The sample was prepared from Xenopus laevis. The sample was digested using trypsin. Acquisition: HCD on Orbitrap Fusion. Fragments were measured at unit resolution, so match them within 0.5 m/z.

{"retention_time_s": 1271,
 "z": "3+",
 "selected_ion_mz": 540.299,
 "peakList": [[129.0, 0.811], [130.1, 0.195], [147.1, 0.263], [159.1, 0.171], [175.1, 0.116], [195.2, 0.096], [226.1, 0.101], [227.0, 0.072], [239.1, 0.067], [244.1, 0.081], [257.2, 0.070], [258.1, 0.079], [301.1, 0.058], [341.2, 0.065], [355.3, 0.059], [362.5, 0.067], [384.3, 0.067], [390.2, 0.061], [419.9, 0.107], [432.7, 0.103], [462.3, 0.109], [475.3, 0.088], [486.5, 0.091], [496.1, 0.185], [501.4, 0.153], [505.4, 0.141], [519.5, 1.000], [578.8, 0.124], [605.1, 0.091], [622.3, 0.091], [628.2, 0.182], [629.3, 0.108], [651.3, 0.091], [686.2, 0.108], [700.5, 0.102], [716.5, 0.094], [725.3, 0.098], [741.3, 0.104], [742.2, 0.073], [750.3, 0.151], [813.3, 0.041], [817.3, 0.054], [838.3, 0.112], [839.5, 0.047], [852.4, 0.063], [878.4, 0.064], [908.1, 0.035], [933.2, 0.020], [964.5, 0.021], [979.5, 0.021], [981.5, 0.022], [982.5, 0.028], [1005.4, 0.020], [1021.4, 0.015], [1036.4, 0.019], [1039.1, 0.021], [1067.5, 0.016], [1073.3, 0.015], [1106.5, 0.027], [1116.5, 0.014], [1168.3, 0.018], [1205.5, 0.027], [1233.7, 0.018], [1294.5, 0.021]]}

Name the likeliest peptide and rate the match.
{"KGDIVDIKGM[+15.9949]GTIQK": "good", "KDGIVDIKGM[+15.9949]GTIQK": "speculative"}
These differ by one swap of neighbours.

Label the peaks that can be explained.
129.0 y1-H2O
147.1 y1
258.1 y2-NH3
301.1 b3
496.1 y9++ or b5-NH3
628.2 b6
651.3 y12-NH3++ or y12-H2O++
741.3 b7
750.3 y7
852.4 b8-NH3
878.4 y8
1106.5 y10
1205.5 y11